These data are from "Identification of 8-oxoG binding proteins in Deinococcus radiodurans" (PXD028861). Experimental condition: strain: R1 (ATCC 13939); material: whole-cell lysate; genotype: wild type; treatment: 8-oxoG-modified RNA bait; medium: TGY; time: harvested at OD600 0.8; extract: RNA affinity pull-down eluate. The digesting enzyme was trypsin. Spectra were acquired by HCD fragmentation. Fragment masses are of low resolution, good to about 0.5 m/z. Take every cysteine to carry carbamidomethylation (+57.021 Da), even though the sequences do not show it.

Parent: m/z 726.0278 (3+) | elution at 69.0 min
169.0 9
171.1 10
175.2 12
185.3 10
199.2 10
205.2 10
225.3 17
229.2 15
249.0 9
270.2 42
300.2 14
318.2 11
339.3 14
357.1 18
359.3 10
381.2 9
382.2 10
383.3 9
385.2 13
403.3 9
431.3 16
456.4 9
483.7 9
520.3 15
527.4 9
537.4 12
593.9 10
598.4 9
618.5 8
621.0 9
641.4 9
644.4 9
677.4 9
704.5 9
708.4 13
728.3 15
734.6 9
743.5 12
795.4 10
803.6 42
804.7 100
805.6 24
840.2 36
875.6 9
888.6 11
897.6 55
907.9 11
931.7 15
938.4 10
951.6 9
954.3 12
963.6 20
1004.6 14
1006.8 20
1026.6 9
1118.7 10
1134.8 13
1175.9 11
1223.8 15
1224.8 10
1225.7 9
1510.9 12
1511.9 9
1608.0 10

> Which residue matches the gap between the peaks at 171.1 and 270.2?
Taking the difference yields 99.1, in agreement with valine (V), residue mass 99.1.

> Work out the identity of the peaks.
175.2 is y1 +R | 359.3 is y3 +LA | 618.5 is y5 +MQ | 803.6 is y7 +GQ | 931.7 is y8 +K | 1223.8 is y10 +YE | 1510.9 is y13 +GDD | 1608.0 is y14 +P | 804.7 is y14^2+ | 840.2 is y15^2+ +A | 897.6 is y16^2+ +D | 954.3 is y17^2+ +I | 171.1 is b2 +LG | 270.2 is b3 +V | 229.2 is y2-17 | 1224.8 is y10 isotope | 1511.9 is y13 isotope

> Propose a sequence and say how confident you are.
LGVIDAPGDDYEKGQMQLAR
Confidence: 99%
Other candidates: n/a

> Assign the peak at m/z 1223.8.
That peak, m/z 1223.8, is y10: the last 10 residues (YEKGQMQLAR), charge 1+.

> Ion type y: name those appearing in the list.
y1, y3, y5, y7, y8, y10, y13, y14, y15, y16 and y17.